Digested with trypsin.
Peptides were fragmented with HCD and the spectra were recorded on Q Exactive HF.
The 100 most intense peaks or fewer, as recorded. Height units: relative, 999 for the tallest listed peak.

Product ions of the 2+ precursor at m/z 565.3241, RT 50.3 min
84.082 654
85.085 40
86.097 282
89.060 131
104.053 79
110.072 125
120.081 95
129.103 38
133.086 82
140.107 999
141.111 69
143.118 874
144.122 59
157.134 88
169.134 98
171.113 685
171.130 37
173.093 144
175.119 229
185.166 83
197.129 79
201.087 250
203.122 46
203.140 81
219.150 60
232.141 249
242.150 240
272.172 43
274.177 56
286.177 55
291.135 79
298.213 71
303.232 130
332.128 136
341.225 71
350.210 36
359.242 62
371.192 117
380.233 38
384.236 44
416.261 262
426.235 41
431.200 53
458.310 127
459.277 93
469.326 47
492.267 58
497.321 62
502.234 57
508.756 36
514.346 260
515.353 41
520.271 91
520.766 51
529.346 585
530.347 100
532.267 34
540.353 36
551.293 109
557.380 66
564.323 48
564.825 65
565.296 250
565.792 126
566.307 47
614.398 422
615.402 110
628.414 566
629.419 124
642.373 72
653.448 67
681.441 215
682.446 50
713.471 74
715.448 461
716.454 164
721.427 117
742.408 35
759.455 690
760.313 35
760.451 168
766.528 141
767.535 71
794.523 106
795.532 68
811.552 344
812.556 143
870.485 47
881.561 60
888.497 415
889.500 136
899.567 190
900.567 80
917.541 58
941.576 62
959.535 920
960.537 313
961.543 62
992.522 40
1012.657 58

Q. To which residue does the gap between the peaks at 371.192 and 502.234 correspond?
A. Gap 131.042: methionine (M), residue mass 131.040.

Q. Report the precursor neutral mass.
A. Multiplying (m/z − 1.00728) by 2 gives a neutral mass of 1128.634 Da.

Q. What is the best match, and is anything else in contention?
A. AVAEMVLK(+56.03)GR - good

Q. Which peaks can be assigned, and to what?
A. {"86.097": "L/I immonium", "104.053": "M immonium", "143.118": "a2", "144.122": "a2 13C", "171.113": "b2", "173.093": "int(AE-28)", "175.119": "y1", "201.087": "int(AE)", "232.141": "y2", "242.150": "b3", "298.213": "int(LK(+56.03))", "332.128": "int(AEM)", "371.192": "b4", "380.233": "y6^2+", "416.261": "y3", "502.234": "b5", "529.346": "y4", "530.347": "y4 13C", "628.414": "y5", "629.419": "y5 13C", "759.455": "y6", "760.451": "y6 13C", "870.485": "y7-18", "888.497": "y7", "889.500": "y7 13C", "959.535": "y8", "960.537": "y8 13C", "961.543": "y8 13C2"}

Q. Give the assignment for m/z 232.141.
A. That's y2 at m/z 232.141, in other words the last 2 residues (GR), charge 1+.